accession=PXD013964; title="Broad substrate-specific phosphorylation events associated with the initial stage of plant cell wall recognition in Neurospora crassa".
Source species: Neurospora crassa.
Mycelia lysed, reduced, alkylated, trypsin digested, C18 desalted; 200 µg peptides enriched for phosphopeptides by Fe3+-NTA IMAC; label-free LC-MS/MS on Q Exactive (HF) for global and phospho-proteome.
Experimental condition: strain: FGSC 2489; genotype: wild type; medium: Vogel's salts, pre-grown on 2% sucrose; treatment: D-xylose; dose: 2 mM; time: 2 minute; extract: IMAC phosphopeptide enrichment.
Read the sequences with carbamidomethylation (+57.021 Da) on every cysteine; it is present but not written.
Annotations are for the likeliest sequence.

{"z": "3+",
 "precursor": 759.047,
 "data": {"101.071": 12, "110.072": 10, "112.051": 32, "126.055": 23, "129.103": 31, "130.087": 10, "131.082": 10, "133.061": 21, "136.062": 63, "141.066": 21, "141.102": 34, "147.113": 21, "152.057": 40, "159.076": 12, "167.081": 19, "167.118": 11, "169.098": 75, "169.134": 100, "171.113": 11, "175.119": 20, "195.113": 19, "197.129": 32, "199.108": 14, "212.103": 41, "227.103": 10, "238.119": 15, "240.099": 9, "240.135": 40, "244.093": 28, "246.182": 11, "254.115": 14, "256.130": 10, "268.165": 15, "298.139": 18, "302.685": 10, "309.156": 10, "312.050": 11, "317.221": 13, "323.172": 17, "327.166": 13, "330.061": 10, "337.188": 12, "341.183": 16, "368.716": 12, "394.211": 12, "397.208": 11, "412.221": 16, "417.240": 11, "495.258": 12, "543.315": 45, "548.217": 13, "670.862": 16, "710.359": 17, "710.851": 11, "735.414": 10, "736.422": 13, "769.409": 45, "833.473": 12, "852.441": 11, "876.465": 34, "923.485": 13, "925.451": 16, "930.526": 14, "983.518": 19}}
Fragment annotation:
y1: 147.113
y2: 246.182
y3: 317.221
y5: 543.315
y7: 769.409
y18 2+: 925.451
b2: 159.076
b4: 327.166
y1-H2O: 129.103
y1-NH3: 130.087
y8-H3PO4: 852.441
y9-H3PO4: 923.485
y13-H3PO4 2+: 670.862
y18-H3PO4 2+: 876.465
b2-H2O: 141.066
b3-H2O: 212.103
b4-H2O: 309.156
a2: 131.082
internal SAP-H2O: 238.119
internal PAA: 240.135
internal SAP: 256.130
internal APV: 268.165
internal PEA: 298.139
internal PAAT: 341.183
internal PEAV: 397.208
internal PAATA: 412.221
ID: ASAPVPAATATTSKAT[Phospho]PEPEAVK
Confidence in the match: fairly confident, 90%
Next best: none
Modified residues: phosphorylation on T16; Formula: C95H160N25O37P; Theoretical neutral mass: 2274.1145 Da; Explained intensity: 39%; Backbone bonds with an ion: 8 of 22; Observed mass: 2274.119 Da